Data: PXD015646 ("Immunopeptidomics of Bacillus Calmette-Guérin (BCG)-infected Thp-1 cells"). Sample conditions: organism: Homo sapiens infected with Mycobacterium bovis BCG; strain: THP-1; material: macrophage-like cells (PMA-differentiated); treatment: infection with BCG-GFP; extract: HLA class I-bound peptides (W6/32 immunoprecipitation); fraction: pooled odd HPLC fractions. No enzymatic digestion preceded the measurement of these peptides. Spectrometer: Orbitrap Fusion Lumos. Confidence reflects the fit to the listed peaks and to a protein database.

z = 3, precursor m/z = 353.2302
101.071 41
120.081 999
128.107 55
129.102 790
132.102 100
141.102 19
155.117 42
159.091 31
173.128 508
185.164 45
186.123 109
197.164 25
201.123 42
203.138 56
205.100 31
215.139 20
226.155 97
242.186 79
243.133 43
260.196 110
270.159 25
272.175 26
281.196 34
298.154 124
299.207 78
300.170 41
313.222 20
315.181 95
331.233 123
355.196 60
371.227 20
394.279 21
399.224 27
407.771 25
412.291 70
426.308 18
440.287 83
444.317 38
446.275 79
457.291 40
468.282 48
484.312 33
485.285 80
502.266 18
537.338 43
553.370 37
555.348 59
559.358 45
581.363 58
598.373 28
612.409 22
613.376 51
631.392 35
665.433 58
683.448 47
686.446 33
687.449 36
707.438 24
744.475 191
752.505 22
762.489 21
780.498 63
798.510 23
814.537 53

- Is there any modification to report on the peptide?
  None.

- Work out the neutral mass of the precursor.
  1056.669 Da, the result of (m/z minus 1.00728) times 3.

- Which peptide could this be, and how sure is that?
  TVLGKIWKL
Reliability: very strong

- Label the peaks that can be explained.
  {"y1": 132.102, "immonium W": 159.091, "a2": 173.128, "b2": 201.123, "y2-H2O": 242.186, "y2": 260.196, "int(LGK)": 299.207, "b4": 371.227, "int(LGKI)": 412.291, "y3": 446.275, "int(GKIW)": 485.285, "y4": 559.358, "b6": 612.409, "y5": 687.449, "y6": 744.475}

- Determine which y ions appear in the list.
  y1, y2, y3, y4, y5 and y6.

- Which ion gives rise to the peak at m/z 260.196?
  The peak at m/z 260.196 is assigned to y2, which represents the last 2 residues (KL), charge 1+.

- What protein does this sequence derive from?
  EH domain-containing protein 1 (EHD1, Q9H4M9, Homo sapiens), residues 479 to 487.

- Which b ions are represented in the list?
  b2, b4 and b6.